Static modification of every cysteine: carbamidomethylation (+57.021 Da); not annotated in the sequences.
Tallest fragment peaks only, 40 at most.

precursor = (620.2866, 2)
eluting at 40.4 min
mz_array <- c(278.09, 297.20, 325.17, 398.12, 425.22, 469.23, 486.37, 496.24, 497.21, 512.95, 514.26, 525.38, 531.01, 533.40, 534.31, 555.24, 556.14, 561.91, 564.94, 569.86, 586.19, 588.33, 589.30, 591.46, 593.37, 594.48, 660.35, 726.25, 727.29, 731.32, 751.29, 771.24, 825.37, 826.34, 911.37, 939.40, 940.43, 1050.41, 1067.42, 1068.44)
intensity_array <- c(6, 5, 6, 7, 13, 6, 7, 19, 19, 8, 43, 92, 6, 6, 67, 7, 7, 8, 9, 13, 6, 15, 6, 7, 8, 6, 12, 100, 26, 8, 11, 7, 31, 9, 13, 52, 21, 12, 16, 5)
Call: TAQNVDDAFMK
Confidence: 99%
Modified residues: none
Precursor error: -1.2 ppm
Matched intensity: 71%
Bonds covered: 8 of 10
Protein: Ras-related protein rab-2a (TCDM_14336, V5BBM5)
Location: 153-163
Taxon: Trypanosoma cruzi
Stretches of unproven order: M10-K11
Ions assigned:
278.09: y2
297.20: y5-H2O^2+
398.12: b4-NH3
425.22: y3
496.24: y4
514.26: b5
525.38: y9-H2O^2+
534.31: y9^2+
569.86: y10^2+
726.25: y6
825.37: y7
826.34: y7 isotope
939.40: y8
940.43: y8 isotope
1050.41: y9-NH3
1067.42: y9
1068.44: y9 isotope

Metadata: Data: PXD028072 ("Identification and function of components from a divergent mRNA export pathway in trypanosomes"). Sample organism: Trypanosoma cruzi Dm28c. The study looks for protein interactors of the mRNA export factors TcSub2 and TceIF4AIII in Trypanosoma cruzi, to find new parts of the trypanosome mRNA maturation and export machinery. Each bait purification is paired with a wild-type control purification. Recorded for this sample: strain: Dm28c; genotype: wild type. Digestion was done with trypsin. Instrument for these spectra: LTQ Orbitrap XL ETD. Expect fragment mass errors of up to 0.5 m/z.